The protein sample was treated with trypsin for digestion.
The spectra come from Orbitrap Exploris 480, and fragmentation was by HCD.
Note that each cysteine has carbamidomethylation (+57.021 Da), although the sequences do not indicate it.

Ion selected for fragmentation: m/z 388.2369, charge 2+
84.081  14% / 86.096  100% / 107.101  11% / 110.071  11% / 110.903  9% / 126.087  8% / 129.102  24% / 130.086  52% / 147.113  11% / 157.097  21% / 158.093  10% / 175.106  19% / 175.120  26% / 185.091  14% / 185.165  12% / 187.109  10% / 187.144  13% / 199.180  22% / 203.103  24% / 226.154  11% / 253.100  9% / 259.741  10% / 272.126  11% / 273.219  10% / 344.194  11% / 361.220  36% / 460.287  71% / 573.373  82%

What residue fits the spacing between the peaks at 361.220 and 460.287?
Peak-to-peak difference 99.067; matches valine (V), residue mass 99.068.

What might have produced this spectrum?
TTIVSVR
Probability correct: 0.98

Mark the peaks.
86.096 imm. L/I; 158.093 y1-NH3; 175.106 a2; 175.120 y1; 185.091 b2-H2O; 187.109 internal VS; 203.103 b2; 344.194 y3-NH3; 361.220 y3; 460.287 y4; 573.373 y5

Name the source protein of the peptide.
ATP-dependent protease subunit HslV (hslV, Q1LS59), residues 7 to 13.